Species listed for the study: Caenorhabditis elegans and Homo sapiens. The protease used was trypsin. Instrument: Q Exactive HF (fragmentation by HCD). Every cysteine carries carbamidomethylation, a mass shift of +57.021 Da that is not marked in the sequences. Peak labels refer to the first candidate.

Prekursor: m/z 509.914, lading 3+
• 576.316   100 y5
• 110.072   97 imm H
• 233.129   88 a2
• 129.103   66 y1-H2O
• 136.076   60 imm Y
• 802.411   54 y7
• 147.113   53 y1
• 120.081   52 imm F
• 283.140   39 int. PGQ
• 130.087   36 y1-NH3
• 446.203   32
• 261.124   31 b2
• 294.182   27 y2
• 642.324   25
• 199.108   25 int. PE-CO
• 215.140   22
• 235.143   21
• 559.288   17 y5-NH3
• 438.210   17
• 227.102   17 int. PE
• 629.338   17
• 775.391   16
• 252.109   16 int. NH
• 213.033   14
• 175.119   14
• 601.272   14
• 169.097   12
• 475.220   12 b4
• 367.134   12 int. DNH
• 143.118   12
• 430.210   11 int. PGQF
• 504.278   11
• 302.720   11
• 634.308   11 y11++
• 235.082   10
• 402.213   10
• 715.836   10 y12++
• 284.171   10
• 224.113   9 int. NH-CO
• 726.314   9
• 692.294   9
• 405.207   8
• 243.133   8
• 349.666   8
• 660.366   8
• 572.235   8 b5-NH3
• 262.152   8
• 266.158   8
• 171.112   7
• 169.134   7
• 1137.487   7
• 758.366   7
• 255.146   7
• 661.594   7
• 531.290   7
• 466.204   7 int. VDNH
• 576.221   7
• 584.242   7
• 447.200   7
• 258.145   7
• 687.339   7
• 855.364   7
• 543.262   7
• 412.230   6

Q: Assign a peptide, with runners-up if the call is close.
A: PYVDNHPEPGQFK [0.99]